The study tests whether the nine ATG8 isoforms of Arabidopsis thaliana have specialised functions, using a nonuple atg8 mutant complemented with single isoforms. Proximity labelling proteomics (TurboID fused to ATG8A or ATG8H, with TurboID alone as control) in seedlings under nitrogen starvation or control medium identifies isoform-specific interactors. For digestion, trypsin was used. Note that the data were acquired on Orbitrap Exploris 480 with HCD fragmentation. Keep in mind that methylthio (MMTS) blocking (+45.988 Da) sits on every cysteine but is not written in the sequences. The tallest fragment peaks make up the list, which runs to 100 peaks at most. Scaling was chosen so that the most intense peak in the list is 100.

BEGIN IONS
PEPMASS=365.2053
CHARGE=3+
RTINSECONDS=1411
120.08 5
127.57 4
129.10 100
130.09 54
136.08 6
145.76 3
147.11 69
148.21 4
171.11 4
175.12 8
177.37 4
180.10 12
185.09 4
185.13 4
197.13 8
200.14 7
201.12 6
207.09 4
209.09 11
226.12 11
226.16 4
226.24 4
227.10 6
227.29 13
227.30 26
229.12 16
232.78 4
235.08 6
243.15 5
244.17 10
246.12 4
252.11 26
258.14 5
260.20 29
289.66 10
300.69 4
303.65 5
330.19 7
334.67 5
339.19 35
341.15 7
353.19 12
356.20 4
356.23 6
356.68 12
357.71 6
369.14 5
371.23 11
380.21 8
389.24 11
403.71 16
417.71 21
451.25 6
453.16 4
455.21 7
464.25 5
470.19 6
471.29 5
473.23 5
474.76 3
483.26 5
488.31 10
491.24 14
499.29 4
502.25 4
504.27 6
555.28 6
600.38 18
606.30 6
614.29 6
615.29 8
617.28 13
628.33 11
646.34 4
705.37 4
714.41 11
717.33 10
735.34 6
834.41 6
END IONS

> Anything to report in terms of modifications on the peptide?
No, none.

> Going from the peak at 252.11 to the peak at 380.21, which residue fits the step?
The step is 128.10; lysine (K) has residue mass 128.09 and matches it.

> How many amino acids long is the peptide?
Peptide length = 9 residues.

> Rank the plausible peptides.
* HNKPEVELK [firm, 99%]

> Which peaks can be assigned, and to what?
y1-H2O 129.10; y1-NH3 130.09; y1 147.11; b2-NH3 235.08; b2 252.11; y2 260.20; b5^2+ 303.65; b6^2+ 353.19; y6^2+ 357.71; y3-H2O 371.23; b3 380.21; y3 389.24; b7^2+ 417.71; internal PEVE 455.21; y4 488.31; b5 606.30; b6 705.37; y6 714.41; b7 834.41

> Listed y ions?
y1, y2, y3, y4 and y6.

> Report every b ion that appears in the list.
b2, b3, b5, b6 and b7.

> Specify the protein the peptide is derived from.
Actin-related protein 2/3 complex subunit 4 (ARPC4, F4JUL9), residues 33 to 41 (shared; other genes: 2).